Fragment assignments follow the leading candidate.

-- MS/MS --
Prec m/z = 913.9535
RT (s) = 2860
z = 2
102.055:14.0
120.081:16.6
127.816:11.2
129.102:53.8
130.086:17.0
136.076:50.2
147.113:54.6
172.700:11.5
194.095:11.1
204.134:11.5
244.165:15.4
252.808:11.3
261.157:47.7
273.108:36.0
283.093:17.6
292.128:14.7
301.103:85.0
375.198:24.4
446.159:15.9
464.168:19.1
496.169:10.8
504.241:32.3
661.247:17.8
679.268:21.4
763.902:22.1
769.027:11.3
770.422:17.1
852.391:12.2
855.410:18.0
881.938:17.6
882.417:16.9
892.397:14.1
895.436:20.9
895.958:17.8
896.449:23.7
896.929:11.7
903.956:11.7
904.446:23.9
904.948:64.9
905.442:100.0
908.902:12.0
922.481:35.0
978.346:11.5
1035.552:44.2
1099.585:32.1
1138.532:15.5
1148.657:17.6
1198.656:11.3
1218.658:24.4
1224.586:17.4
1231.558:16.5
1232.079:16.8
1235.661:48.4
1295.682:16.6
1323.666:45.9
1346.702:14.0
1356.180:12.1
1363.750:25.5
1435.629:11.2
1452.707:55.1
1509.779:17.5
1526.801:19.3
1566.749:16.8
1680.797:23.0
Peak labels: y1 +K at 147.11 | y2 +N at 261.16 | y3 +N at 375.20 | y4 +E at 504.24 | y7 +RYV at 922.48 | y8 +I at 1035.55 | y9 +L at 1148.66 | y10 +S at 1235.66 | y11 +Q at 1363.75 | y12 +Y at 1526.80 | y12²⁺ at 763.90 | b2 +(+42.01)-EE at 301.10 | b3 +Y at 464.17 | b5 +QS at 679.27 | b7 +LI at 905.44 | b9 +RY at 1224.59 | b10 +V at 1323.67 | b11 +E at 1452.71 | b12 +N at 1566.75 | b13 +N at 1680.80 | y1-H2O at 129.10 | y1-NH3 at 130.09 | y7-H2O at 904.45 | y10-NH3 at 1218.66 | y11-NH3 at 1346.70 | y12-NH3 at 1509.78 | b2-H2O at 283.09 | b3-H2O at 446.16 | b5-H2O at 661.25 | a2 at 273.11 | precursor-H2O²⁺ at 904.95 | internal-YQ at 292.13 | immonium E at 102.06 | immonium Y at 136.08
Top candidate: (+42.01)-EEYQSLIRYVENNK
Confidence: 99%
Monoisotopic mass: 1825.8846 Da
Precursor error: +4.3 ppm
Matched intensity: 72%
Protein: Ubiquitin-fold modifier-conjugating enzyme 1 (UFC1, Q9Y3C8)
Residues: 34-47
Species: Homo sapiens

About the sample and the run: The sample material stems from Homo sapiens. Protein digestion was performed with trypsin. These are HCD spectra.